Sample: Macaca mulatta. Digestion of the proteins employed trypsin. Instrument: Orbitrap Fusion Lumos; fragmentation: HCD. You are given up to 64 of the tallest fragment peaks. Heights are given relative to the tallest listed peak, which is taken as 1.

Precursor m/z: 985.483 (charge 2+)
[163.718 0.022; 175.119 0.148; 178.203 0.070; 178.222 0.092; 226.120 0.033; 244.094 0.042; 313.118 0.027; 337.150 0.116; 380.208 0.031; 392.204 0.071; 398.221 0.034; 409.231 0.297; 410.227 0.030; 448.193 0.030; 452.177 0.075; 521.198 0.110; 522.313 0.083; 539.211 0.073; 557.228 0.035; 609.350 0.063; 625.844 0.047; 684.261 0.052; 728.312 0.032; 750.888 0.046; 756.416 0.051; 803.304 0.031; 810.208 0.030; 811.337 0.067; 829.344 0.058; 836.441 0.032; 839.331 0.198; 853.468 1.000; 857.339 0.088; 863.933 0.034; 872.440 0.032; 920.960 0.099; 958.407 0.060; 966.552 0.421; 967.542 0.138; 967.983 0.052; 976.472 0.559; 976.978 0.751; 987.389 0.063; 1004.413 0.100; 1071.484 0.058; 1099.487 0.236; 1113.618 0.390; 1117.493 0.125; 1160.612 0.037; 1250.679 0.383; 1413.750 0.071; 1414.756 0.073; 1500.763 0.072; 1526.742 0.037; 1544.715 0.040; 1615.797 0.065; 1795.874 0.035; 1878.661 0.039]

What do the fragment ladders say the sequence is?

The precursor sits at m/z 985.483 with charge 2+, so the neutral mass is 1968.951 Da.

Start at 19.018 (water plus a proton) and follow the y series from the C-terminus:
y1 175.119: +156.101 = R
y3 409.231: +234.112 = a gap that could be A + Y, or F + S, or H + P
y4 522.313: +113.082 = L/I
y5 609.350: +87.037 = S
y6 756.416: +147.066 = F
y7 853.468: +97.052 = P
y8 966.552: +113.084 = L/I
y9 1113.618: +147.066 = F
y10 1250.679: +137.061 = H
y11 1413.750: +163.071 = Y
y12 1500.763: +87.013 = S
y13 1615.797: +115.034 = D
The last y ion falls 354.16 short of MH+, which corresponds to a gap (residues unknown)

The b ladder begins at 1.007 (a proton) and is read from the N-terminus:
b 557.228: +556.221 = a gap (residues unknown)
b 857.339: +300.111 = a gap that could be H + Y, or N + W
b 1004.413: +147.074 = F
b 1117.493: +113.080 = L/I

Result: [354.16 Da]DSYHFLPFSL[234.112 Da]R, incomplete where a mass is shown. I and L are not distinguished.

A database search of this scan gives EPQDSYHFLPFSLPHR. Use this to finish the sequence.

The gap of 354.16 is EPQ, calculated 354.154.
The gap of 234.112 is PH, calculated 234.112.
Its calculated mass is 1968.948 Da, and the precursor gives 1968.951.

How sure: very high, 99%
Peak labels: y1 175.119, y3 409.231, y4 522.313, y5 609.350, y6 756.416, y7 853.468, y8 966.552, y9 1113.618, y10 1250.679, y10^2 625.844, y11 1413.750, y12 1500.763, y12^2 750.888, y13 1615.797, y14^2 872.440, y15^2 920.960, b5 557.228, b7 857.339, b8 1004.413, b9 1117.493, y3-17 392.204, y7-17 836.441, y14-17^2 863.933, b3-18 337.150, b4-18 452.177, b5-18 539.211, b7-18 839.331, b8-17 987.389, b9-18 1099.487, b13-17 1544.715, a7 829.344, prec-18^2 976.472, prec-17^2 976.978, int. PQ 226.120, int. QD 244.094, int. HFL 398.221, y11 iso1 1414.756